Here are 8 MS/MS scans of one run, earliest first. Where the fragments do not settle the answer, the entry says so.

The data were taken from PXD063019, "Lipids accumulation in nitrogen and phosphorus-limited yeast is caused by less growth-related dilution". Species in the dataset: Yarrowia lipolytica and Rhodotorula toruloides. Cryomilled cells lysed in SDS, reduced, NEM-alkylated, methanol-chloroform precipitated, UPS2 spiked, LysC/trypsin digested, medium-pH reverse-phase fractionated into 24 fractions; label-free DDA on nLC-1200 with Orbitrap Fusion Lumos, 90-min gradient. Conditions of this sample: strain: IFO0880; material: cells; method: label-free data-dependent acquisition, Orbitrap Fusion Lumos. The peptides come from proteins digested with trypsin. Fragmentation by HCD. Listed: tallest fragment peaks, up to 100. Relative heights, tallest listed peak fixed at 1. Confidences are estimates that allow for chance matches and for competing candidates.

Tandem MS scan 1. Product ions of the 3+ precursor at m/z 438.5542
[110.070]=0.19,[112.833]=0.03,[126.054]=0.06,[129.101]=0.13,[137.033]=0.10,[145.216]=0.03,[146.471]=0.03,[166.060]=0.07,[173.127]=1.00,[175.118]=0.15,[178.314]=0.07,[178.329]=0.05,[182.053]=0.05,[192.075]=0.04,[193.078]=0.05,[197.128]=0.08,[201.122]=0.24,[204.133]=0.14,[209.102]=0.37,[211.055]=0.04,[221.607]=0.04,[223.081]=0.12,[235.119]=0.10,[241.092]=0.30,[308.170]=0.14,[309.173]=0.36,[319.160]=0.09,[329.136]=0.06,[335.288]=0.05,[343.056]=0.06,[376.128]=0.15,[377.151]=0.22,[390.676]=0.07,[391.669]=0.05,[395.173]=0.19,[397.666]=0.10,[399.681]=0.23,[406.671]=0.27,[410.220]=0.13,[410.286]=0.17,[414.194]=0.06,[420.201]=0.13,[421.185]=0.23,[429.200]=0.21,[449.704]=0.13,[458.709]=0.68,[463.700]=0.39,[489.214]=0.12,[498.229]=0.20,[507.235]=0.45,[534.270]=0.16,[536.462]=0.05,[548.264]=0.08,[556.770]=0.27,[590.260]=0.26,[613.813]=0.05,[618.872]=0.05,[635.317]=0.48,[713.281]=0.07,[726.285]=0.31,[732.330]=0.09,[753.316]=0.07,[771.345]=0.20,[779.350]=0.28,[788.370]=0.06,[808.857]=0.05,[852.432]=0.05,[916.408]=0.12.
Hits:
1. SLVPHGSSGATDGK selected as M+1 | very high
Theoretical neutral mass: 1311.6419 Da | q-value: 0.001 | Protein match: Endonuclease (FGENESH: predicted gene_4.108, A0A0K3CH10) | Residues whose order the peaks leave open: S1-L2, G6-S8, G9-A10, G13-K14
Fragment annotation:
| m/z | ion |
|---|---|
| 204.133 | y2 +GK |
| 319.160 | y3 +D |
| 420.201 | y4 +T |
| 548.264 | y6 +GA |
| 779.350 | y9 +GSS |
| 916.408 | y10 +H |
| 458.709 | y10^2 |
| 507.235 | y11^2 +P |
| 556.770 | y12^2 +V |
| 201.122 | b2 +SL |
| 129.101 | y1-H2O |
| 449.704 | y10-H2O^2 |
| 498.229 | y11-H2O^2 |
| 173.127 | a2 |
| 110.070 | H immonium |

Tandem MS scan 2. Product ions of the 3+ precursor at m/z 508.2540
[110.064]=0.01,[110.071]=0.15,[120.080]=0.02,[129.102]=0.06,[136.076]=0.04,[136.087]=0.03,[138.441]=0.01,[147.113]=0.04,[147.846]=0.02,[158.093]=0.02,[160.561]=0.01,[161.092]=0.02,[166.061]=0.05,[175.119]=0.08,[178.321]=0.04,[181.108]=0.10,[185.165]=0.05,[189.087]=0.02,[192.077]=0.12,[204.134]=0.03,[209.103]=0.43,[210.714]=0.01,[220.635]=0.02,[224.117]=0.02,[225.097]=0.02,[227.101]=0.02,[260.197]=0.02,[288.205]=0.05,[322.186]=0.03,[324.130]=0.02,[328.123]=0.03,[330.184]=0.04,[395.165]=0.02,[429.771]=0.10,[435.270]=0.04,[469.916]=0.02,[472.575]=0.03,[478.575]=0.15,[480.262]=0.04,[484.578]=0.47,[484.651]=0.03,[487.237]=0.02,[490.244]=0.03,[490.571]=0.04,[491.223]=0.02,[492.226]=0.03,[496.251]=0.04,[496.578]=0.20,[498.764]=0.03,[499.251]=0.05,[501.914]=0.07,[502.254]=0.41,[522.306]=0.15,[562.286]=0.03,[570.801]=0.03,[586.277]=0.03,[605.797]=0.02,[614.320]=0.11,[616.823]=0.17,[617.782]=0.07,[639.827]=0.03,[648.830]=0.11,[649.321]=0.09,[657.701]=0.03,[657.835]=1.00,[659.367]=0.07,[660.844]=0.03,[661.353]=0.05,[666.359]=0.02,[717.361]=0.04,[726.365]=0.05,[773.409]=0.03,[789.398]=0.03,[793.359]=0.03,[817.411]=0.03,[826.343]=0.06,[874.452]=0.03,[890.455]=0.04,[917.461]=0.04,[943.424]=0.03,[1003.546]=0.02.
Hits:
1. AHSSH[+15.9949]LTNHSFLR | low
Fragment annotation:
| m/z | ion |
|---|---|
| 175.119 | y1 +R |
| 288.205 | y2 +L |
| 435.270 | y3 +F |
| 522.306 | y4 +S |
| 659.367 | y5 +H |
| 330.184 | y5^2 |
| 773.409 | y6 +N |
| 874.452 | y7 +T |
| 570.801 | y9^2 +H[+15.9949]L |
| 614.320 | y10^2 +S |
| 657.835 | y11^2 +S |
| 726.365 | y12^2 +H |
| 484.578 | y12^3 |
| 209.103 | b2 +AH |
| 158.093 | y1-NH3 |
| 562.286 | y9-NH3^2 |
| 648.830 | y11-H2O^2 |
| 649.321 | y11-NH3^2 |
| 717.361 | y12-H2O^2 |
| 492.226 | b9-H2O^2 |
| 181.108 | a2 |
| 502.254 | parent-H2O^3 |
| 225.097 | int(HS) |
| 110.071 | H immonium |
| 120.080 | F immonium |

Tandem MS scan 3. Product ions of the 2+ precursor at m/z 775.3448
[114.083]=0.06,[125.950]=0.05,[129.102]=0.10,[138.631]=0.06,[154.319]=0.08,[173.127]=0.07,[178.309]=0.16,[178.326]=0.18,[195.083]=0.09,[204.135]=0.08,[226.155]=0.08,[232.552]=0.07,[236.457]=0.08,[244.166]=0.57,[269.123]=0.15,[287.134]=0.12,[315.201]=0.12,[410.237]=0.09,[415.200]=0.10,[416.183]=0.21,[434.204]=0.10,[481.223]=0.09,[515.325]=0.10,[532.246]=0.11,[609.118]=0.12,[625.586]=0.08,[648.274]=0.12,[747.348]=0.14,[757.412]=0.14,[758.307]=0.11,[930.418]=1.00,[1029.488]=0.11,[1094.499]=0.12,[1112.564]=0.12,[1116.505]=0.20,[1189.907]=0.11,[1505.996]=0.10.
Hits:
1. GTQFWPGQHVGC[+47.9847]GK | very low
Fragment annotation:
| m/z | ion |
|---|---|
| 204.135 | y2 +GK |
| 648.274 | y6 |
| 930.418 | y9 +PGQ |
| 1116.505 | y10 +W |
| 287.134 | b3 +GTQ |
| 434.204 | b4 +F |
| 129.102 | y1-H2O |
| 269.123 | b3-H2O |

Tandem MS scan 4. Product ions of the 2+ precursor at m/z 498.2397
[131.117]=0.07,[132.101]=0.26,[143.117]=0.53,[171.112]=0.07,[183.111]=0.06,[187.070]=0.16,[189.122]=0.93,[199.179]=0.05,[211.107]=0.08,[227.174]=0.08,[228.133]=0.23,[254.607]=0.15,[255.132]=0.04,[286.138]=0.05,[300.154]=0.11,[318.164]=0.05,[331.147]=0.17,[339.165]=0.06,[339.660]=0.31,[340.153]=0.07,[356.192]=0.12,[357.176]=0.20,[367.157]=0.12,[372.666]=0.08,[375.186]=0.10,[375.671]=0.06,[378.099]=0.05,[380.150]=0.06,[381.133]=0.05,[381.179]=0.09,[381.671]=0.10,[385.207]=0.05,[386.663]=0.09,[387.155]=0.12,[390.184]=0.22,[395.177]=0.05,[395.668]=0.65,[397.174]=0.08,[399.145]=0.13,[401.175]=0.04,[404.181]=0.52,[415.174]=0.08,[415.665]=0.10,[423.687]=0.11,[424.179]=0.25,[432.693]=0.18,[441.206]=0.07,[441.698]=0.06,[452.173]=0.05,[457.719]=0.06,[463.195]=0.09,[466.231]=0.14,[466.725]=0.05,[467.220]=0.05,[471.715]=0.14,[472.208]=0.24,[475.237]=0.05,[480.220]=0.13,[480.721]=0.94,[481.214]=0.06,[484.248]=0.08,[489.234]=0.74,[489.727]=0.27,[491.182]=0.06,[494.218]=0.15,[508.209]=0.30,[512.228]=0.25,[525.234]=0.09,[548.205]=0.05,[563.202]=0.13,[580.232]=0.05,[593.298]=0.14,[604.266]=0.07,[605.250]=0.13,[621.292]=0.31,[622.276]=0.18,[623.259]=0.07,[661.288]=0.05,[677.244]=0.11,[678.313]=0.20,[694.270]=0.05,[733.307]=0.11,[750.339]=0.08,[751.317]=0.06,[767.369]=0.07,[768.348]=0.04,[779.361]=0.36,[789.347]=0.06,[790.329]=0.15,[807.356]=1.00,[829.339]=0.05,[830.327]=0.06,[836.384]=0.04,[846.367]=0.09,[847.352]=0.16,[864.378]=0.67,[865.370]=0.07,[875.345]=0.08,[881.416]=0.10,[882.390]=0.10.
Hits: not identified

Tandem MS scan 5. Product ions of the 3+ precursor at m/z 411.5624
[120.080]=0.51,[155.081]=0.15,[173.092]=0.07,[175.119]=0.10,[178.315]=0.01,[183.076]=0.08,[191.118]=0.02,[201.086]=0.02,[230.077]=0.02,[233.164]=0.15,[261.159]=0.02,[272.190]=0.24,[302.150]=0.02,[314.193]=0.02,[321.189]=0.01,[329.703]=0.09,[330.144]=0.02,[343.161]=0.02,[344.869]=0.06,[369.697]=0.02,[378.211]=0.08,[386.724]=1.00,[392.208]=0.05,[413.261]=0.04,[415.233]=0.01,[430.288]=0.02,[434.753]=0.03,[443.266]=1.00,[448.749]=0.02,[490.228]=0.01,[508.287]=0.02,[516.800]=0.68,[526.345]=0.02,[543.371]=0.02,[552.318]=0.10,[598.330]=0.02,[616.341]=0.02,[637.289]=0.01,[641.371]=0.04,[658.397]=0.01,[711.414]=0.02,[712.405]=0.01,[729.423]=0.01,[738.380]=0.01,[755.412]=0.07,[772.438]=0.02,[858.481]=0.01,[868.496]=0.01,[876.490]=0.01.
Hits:
1. FLQEGDIVRR | very high
Theoretical neutral mass: 1231.6673 Da | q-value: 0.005 | Residues whose order the peaks leave open: F1-L2, Q3-G5, V8-R9
Fragment annotation:
| m/z | ion |
|---|---|
| 175.119 | y1 +R |
| 430.288 | y3 +VR |
| 543.371 | y4 +I |
| 272.190 | y4^2 |
| 658.397 | y5 +D |
| 329.703 | y5^2 |
| 261.159 | b2 +FL |
| 314.193 | y2-NH3 |
| 413.261 | y3-NH3 |
| 526.345 | y4-NH3 |
| 641.371 | y5-NH3 |
| 321.189 | y5-NH3^2 |
| 233.164 | a2 |
| 120.080 | F immonium |

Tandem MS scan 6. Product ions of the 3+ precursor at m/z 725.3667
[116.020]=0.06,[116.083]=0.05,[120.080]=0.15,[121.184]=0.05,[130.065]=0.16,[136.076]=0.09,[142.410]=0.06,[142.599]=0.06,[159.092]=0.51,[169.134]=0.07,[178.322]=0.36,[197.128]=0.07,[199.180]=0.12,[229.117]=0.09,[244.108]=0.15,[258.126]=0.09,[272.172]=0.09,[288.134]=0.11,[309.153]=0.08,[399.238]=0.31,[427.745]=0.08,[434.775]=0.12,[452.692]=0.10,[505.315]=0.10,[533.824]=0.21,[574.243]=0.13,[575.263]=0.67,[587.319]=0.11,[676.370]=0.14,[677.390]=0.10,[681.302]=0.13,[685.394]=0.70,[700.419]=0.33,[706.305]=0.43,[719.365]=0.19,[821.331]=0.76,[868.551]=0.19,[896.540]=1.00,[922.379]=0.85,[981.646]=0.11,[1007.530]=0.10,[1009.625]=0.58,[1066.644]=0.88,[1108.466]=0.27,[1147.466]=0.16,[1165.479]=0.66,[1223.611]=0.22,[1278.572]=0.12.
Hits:
1. LVRPYAPVIGWTDM[+15.9949]PC[+125.0477]GR selected as M+2 | very low
Fragment annotation:
| m/z | ion |
|---|---|
| 700.419 | b6 |
| 399.238 | b7^2 +P |
| 896.540 | b8 +V |
| 1009.625 | b9 +I |
| 505.315 | b9^2 |
| 1066.644 | b10 +G |
| 533.824 | b10^2 |
| 677.390 | b12^2 +WT |
| 136.076 | Y immonium |
| 159.092 | W immonium |

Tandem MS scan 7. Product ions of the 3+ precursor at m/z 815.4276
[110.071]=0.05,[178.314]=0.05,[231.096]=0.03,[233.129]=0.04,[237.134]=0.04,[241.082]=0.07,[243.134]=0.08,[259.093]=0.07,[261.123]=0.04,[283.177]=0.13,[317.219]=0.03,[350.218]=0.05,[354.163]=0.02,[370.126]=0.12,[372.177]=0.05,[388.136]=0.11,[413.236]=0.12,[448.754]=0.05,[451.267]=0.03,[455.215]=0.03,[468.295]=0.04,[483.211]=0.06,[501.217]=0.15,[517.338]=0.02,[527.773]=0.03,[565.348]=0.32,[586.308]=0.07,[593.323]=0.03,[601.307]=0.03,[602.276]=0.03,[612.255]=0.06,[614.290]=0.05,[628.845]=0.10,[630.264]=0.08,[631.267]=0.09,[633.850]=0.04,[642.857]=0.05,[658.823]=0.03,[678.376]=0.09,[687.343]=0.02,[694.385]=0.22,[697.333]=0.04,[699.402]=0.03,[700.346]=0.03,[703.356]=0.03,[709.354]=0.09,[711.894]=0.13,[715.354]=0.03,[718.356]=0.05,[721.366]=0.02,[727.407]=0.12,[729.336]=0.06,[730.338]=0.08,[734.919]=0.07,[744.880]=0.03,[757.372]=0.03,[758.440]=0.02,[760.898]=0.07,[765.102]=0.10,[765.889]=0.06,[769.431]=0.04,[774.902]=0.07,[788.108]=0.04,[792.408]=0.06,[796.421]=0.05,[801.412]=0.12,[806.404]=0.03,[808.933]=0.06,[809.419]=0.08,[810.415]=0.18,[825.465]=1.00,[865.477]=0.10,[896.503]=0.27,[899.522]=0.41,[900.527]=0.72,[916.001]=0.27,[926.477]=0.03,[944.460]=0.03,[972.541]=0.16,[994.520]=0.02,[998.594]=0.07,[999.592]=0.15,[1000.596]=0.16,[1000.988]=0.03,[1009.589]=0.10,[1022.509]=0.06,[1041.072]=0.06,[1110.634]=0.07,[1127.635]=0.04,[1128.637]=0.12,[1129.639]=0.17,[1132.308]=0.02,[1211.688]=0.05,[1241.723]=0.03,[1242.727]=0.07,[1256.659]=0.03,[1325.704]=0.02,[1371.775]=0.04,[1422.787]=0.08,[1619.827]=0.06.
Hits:
1. C[+47.9847]LVHITLGHPNTTLAPYPPPVR | high
Theoretical neutral mass: 2443.2682 Da | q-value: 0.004 | Residues whose order the peaks leave open: G8-H9, P10-N11, P16-Y17, P19-R22
Fragment annotation:
| m/z | ion |
|---|---|
| 468.295 | y4 |
| 565.348 | y5 +P |
| 283.177 | y5^2 |
| 825.465 | y7 +PY |
| 413.236 | y7^2 |
| 896.503 | y8 +A |
| 448.754 | y8^2 |
| 1009.589 | y9 +L |
| 1110.634 | y10 +T |
| 1211.688 | y11 +T |
| 1422.787 | y13 +PN |
| 711.894 | y13^2 |
| 808.933 | y15^2 +GH |
| 865.477 | y16^2 +L |
| 916.001 | y17^2 +T |
| 972.541 | y18^2 +I |
| 1041.072 | y19^2 +H |
| 694.385 | y19^3 |
| 727.407 | y20^3 +V |
| 765.102 | y21^3 +L |
| 501.217 | b4 |
| 715.354 | b6 +IT |
| 1022.509 | b9 +LGH |
| 718.356 | b13^2 |
| 774.902 | b14^2 +L |
| 1619.827 | b15 +A |
| 810.415 | b15^2 |
| 451.267 | y4-NH3 |
| 697.333 | b6-H2O |
| 658.823 | b12-H2O^2 |
| 709.354 | b13-H2O^2 |
| 765.889 | b14-H2O^2 |
| 801.412 | b15-H2O^2 |
| 994.520 | a9 |
| 233.129 | int(PY-CO) |
| 237.134 | int(VH) |
| 261.123 | int(PY) |
| 350.218 | int(LVH) |
| 110.071 | H immonium |

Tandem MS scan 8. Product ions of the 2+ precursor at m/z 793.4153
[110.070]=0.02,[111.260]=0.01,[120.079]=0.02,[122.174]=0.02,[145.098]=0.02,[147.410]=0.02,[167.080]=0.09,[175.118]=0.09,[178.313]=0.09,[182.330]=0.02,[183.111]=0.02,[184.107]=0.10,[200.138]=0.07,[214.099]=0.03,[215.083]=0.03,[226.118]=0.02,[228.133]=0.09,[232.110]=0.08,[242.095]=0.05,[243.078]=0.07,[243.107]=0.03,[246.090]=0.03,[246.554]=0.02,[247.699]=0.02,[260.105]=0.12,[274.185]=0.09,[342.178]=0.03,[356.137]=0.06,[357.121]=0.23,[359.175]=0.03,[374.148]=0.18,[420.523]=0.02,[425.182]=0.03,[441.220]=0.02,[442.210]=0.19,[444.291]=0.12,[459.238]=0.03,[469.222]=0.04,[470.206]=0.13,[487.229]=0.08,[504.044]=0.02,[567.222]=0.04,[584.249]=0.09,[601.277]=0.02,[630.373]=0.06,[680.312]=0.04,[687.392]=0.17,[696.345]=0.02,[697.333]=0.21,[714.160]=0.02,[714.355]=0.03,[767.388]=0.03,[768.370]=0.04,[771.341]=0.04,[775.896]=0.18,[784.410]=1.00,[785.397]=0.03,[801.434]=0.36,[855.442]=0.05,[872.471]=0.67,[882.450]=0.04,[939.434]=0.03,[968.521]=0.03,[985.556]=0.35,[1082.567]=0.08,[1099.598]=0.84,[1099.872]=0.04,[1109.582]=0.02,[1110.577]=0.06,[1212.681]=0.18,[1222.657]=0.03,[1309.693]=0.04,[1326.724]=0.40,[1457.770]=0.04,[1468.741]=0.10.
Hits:
1. QMNINLANGWGIVR | very high
Theoretical neutral mass: 1584.8195 Da | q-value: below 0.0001 | Residues whose order the peaks leave open: G11-I12
Fragment annotation:
| m/z | ion |
|---|---|
| 175.118 | y1 +R |
| 274.185 | y2 +V |
| 444.291 | y4 +GI |
| 630.373 | y5 +W |
| 687.392 | y6 +G |
| 801.434 | y7 +N |
| 872.471 | y8 +A |
| 985.556 | y9 +L |
| 1099.598 | y10 +N |
| 1212.681 | y11 +I |
| 1326.724 | y12 +N |
| 1457.770 | y13 +M |
| 260.105 | b2 +QM |
| 374.148 | b3 +N |
| 487.229 | b4 +I |
| 601.277 | b5 +N |
| 714.355 | b6 +L |
| 785.397 | b7 +A |
| 855.442 | y8-NH3 |
| 968.521 | y9-NH3 |
| 1082.567 | y10-NH3 |
| 1309.693 | y12-NH3 |
| 242.095 | b2-H2O |
| 243.078 | b2-NH3 |
| 356.137 | b3-H2O |
| 357.121 | b3-NH3 |
| 469.222 | b4-H2O |
| 470.206 | b4-NH3 |
| 584.249 | b5-NH3 |
| 696.345 | b6-H2O |
| 697.333 | b6-NH3 |
| 767.388 | b7-H2O |
| 768.370 | b7-NH3 |
| 939.434 | b9-NH3 |
| 232.110 | a2 |
| 459.238 | a4 |
| 784.410 | parent-H2O^2 |
| 200.138 | int(NI-CO) |
| 228.133 | int(NI) |
| 243.107 | int(ANG) |
| 246.090 | int(MN) |
| 342.178 | int(NIN) |
| 359.175 | int(MNI) |